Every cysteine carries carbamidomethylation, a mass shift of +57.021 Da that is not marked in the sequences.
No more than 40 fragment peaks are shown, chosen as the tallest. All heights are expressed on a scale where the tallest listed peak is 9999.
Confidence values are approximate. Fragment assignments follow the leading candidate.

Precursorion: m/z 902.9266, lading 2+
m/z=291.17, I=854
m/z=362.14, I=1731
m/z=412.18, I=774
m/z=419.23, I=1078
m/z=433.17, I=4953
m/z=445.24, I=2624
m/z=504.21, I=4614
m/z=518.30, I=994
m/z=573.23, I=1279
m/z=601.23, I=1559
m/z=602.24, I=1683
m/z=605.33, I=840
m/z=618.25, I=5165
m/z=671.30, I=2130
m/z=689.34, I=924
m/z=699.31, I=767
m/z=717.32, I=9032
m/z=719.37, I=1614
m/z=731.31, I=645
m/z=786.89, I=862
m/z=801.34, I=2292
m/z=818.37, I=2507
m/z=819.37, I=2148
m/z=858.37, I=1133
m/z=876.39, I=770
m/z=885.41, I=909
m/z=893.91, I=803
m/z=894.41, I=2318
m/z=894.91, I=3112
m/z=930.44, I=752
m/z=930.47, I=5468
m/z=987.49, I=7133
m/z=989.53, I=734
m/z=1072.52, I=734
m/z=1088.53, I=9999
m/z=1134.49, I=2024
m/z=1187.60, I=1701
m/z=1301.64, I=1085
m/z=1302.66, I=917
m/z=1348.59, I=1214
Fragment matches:
291.17	y3
419.23	y4
518.30	y5
605.33	y6
719.37	y8
930.47	y10
987.49	y11
1088.53	y12
1187.60	y13
1301.64	y14
786.89	y17++
362.14	b3
433.17	b4
504.21	b5
618.25	b6
717.32	b7
818.37	b8
601.23	b6-NH3
699.31	b7-H2O
801.34	b8-NH3
858.37	b9-NH3
893.91	precursor-H2O++
894.41	precursor-NH3++
894.91	precursor-NH3++ isotope
Potential peptides:
- [+27.9949]-GFEAANVTGPNGGSVQGSK, 0.90
PTMs: formylation on the N-terminus
Intensity explained: 78%
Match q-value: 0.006
Order taken from the database: G1-F2, P10-N11, G17-K19

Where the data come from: Sample organism: Adineta vaga. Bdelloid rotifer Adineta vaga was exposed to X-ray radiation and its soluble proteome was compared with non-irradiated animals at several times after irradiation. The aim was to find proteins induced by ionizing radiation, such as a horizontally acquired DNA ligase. Conditions of this sample: material: whole animal soluble protein extract. For digestion, trypsin was used. Spectra were acquired on timsTOF Pro.